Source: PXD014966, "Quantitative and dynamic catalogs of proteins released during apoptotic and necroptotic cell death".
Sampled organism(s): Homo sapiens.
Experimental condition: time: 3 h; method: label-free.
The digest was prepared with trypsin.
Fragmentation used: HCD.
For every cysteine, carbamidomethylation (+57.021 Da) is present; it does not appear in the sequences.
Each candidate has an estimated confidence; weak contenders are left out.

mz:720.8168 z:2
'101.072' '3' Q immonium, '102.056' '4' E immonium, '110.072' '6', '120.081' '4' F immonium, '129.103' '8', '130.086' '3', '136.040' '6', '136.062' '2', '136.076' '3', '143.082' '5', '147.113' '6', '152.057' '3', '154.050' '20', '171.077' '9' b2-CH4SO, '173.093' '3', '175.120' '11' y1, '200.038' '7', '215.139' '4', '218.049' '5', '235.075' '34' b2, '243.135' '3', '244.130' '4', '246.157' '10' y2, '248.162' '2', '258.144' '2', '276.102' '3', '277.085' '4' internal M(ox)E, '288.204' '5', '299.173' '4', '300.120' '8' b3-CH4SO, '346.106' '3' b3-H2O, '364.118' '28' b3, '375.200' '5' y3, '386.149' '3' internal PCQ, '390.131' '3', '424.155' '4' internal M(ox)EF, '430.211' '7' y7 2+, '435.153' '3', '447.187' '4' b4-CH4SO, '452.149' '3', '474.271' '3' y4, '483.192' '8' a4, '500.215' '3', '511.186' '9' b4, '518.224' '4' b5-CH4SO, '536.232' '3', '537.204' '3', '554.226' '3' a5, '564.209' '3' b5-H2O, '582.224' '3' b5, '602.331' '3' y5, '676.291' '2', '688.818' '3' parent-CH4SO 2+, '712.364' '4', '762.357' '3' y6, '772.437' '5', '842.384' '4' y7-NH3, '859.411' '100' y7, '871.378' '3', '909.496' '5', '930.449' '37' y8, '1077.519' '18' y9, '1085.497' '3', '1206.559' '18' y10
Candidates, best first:
  SM(ox)EFAPCQVEAR (0.99)
Chemical formula: C59H93N17O21S2; Monoisotopic mass: 1439.6173 Da; Backbone bonds with an ion: 10 of 11; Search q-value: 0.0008; From protein: Nuclear pore membrane glycoprotein 210 (NUP210, Q8TEM1); Organism: Homo sapiens; Peptide ends: one end was not made by the enzyme; Order taken from the database: S1-M2